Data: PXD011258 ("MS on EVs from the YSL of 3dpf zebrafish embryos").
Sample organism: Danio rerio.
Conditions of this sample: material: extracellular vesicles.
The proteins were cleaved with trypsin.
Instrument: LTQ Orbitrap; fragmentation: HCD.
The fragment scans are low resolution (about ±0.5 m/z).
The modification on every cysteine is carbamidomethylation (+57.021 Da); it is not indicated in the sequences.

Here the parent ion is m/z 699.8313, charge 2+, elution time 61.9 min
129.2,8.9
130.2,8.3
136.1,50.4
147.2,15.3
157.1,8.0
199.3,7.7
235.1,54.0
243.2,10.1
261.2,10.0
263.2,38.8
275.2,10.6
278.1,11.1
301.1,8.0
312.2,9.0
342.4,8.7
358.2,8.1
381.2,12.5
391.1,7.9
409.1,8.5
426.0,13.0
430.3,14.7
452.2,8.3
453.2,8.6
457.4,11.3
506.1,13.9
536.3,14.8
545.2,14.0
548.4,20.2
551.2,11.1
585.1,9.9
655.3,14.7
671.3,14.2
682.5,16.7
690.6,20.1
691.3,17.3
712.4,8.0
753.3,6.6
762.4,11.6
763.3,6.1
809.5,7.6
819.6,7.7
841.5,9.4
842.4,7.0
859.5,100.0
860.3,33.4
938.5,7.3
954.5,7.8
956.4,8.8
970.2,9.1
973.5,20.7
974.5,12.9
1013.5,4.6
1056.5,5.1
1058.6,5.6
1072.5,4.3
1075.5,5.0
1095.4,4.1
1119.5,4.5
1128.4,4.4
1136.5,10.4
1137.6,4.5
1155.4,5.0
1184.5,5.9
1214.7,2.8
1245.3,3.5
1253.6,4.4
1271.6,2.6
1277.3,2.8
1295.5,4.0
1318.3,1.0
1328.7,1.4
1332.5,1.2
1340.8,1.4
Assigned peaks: y1 at 147.2, y2 at 275.2, y5 at 548.4, y7 at 762.4, y8 at 859.5, y8^2 at 430.3, y9 at 973.5, y10 at 1136.5, b2 at 263.2, b8 at 938.5, y8-H2O at 841.5, y9-NH3 at 956.4, y10-NH3 at 1119.5, a2 at 235.1, immonium Y at 136.1, y7 isotope at 763.3, y8 isotope at 860.3, y9 isotope at 974.5, y10 isotope at 1137.6
Peptide call: DFYNPTLSDAQK
Confidence: high, 99%
Next best: none in contention
Mods: none
Error: +1.2 ppm
Intensity explained: 50%
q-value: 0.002
Protein match: Claudin-like protein ZF-A89 (cldnd, Q9YH91)
Taxon: Danio rerio